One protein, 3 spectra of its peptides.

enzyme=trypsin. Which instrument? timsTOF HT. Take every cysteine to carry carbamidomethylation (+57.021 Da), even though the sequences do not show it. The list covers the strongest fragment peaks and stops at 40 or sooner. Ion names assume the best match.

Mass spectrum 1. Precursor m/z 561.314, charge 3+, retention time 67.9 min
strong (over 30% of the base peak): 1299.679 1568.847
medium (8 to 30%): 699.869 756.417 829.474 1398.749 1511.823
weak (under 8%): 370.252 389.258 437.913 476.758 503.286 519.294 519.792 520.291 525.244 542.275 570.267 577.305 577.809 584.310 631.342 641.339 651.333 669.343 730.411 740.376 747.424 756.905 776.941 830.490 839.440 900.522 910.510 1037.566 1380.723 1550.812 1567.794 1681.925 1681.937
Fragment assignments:
* 1568.85 = y14
* 1299.68 = y11
* 1511.82 = y13
* 1398.75 = y12
* 756.42 = y13++
* 699.87 = y12++
* 829.47 = y7
* 900.52 = y8
* 631.34 = y5
* 730.41 = y6
* 1681.94 = p
* 503.29 = y4
* 1380.72 = y12-H2O
* 641.34 = y11-H2O++
* 519.79 = y9++ M+1
* 1550.81 = y14-H2O
* 519.29 = y9++
* 747.42 = y13-H2O++
* 1037.57 = y9
* 476.76 = b9++
Candidate sequences:
#1 IGLVFDHAVVQDQIK (firm)

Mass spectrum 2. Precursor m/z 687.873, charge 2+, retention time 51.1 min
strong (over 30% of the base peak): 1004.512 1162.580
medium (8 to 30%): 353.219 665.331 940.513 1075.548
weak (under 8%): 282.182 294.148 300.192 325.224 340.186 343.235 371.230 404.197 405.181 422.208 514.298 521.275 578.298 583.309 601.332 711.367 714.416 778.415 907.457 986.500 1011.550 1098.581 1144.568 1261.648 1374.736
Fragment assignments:
* 1004.51 = y9
* 1162.58 = y11
* 940.51 = y9-CH4SO
* 1075.55 = y10
* 665.33 = y6
* 353.22 = b4-H2O
* 1098.58 = y11-CH4SO
* 778.42 = y7
* 282.18 = b3-H2O
* 300.19 = b3
* 907.46 = y8
* 578.30 = y5
* 1374.74 = p
* 1261.65 = y12
* 422.21 = y3
* 340.19 = int. PEL
* 371.23 = b4
* 986.50 = y9-H2O
* 601.33 = y6-CH4SO
* 714.42 = y7-CH4SO
* 1011.55 = y10-CH4SO
* 404.20 = y3-H2O
* 405.18 = y3-NH3
* 343.24 = a4
* 1144.57 = y11-H2O
* 294.15 = y2
* 514.30 = y5-CH4SO
* 583.31 = int. PELSGV
* 521.28 = y4
Candidate sequences:
#1 IVSAPELSGVQM[+15.9949]K (firm)

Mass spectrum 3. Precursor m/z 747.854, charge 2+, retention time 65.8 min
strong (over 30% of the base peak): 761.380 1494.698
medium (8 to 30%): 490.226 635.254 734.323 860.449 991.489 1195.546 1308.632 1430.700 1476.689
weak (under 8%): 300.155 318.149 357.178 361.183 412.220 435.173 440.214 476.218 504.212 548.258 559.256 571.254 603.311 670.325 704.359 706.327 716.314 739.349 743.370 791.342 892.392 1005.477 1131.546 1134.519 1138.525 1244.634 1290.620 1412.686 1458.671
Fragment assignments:
* 1494.70 = p
* 761.38 = y7
* 860.45 = y8
* 1308.63 = y12
* 991.49 = y9
* 1195.55 = y11
* 734.32 = b7
* 490.23 = y4
* 635.25 = b6
* 1138.53 = y10
* 504.21 = b5
* 603.31 = y5
* 704.36 = y6
* 361.18 = y3
* 706.33 = a7
* 670.33 = b7-CH4SO
* 571.25 = b6-CH4SO
* 1131.55 = y11-CH4SO
* 357.18 = b4
* 1005.48 = b10
* 716.31 = b7-H2O
* 791.34 = b8
* 892.39 = b9
* 440.21 = b5-CH4SO
* 318.15 = int. LGM[+15.9949]
* 1290.62 = y12-H2O
* 435.17 = int. GM[+15.9949]MV
* 1244.63 = y12-CH4SO
* 1134.52 = b11
* 300.16 = b3
* 476.22 = a5
* 743.37 = y7-H2O
Candidate sequences:
#1 GELGM[+15.9949]MVGTLEEGR (firm)

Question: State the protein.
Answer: Capsid and scaffold protein (A0A6M4B771, Pseudomonas phage).

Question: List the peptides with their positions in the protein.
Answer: IGLVFDHAVVQDQIK (35-49), GELGMMVGTLEEGR (154-167), IVSAPELSGVQMK (296-308).

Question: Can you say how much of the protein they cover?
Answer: 42 of 382 amino acid residues (11%).